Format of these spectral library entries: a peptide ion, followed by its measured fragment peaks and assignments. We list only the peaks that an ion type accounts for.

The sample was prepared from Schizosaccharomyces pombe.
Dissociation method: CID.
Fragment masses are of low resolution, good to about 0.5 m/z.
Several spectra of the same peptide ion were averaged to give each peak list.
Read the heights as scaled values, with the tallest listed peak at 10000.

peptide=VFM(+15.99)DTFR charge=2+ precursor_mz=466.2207
(685.20,10000) = y5
(416.80,3235) = y6^2
(538.30,2927) = y4
(219.10,1840) = a2
(247.10,1367) = b2
(592.10,966) = b5-H2O
(832.40,821) = y6
(405.30,700) = y3-H2O
(423.30,673) = y3
(394.10,493) = b3
(539.30,316) = y4+i
(667.30,294) = y5-H2O
(322.20,281) = y2
Posterior probability: 99%